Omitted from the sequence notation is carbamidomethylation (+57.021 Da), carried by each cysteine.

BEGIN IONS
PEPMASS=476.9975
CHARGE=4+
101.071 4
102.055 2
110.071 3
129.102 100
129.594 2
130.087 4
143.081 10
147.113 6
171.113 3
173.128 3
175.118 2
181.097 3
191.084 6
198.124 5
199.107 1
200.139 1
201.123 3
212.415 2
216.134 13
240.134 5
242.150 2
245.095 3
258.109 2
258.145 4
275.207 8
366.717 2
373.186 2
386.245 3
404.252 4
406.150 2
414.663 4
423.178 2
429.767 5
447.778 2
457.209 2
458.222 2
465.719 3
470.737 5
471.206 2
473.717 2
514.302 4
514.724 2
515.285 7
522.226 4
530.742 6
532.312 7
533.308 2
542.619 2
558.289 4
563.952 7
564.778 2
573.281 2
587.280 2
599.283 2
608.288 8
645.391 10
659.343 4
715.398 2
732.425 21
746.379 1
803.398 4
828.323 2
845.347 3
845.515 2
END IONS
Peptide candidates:
* SKPM(ox)KEDNNLSLQEKK (0.98)
Mods: oxidation on M4
Molecular formula: C79H137N23O29S
Calculated monoisotopic mass: 1903.9673 Da
Matched intensity: 68%
From protein: Ras GTPase-activating-like protein IQGAP1 (Iqgap1, Q9JKF1)
Residues: 1441-1456
Order not shown by the fragments: S1-K2, P3-K5, E6-N8
Annotated peaks:
101.07,immonium Q
102.06,immonium E
129.10,y1-H2O
129.59,y2-NH3++
130.09,y1-NH3
147.11,y1
198.12,b2-H2O
199.11,b2-NH3
216.13,b2
258.15,y4-NH3++
275.21,y2
366.72,y6++
386.25,y3-H2O
404.25,y3
458.22,int(SLQE)
473.72,b8++
514.30,y4-H2O
515.29,y4-NH3
522.23,b9-NH3++
530.74,b9++
532.31,y4
563.95,y14+++
587.28,b10++
645.39,y5
659.34,y11++
715.40,y6-NH3
732.43,y6
845.52,y7

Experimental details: Source species: Mus musculus. Digestion enzyme: trypsin. The instrument was Q Exactive.